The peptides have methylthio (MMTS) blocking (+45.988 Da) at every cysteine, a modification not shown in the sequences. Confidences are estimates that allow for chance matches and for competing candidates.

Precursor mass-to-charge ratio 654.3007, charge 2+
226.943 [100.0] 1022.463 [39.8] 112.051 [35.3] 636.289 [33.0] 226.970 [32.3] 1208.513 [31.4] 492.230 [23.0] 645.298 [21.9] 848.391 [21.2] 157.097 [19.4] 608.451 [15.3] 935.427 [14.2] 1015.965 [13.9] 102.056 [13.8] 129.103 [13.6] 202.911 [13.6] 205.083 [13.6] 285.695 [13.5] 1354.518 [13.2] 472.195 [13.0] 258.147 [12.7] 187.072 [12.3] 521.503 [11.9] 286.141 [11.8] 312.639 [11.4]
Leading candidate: VGESSEQVSEEK, probability 0.99
Molecular formula: C52H86N14O25; Mass error: -1.5 ppm; Protein's organism: Homo sapiens
Peak assignments: imm. E (102.056) | a2 (129.103) | b2 (157.097) | a3 (258.147) | b3 (286.141) | y4 (492.230) | prec-H2O++ (645.298) | y7 (848.391) | y8 (935.427) | y9 (1022.463) | y11 (1208.513)

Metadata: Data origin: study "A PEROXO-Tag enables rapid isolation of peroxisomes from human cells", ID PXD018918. Biological source: Homo sapiens. Recorded for this sample: strain: HEK293T; material: whole-cell lysate; extract: none (whole-cell digest); pool: Control-PEROXO and HA-PEROXO cells combined, high pH fractionated. Digested with trypsin. Instrument of acquisition: Q Exactive HF-X.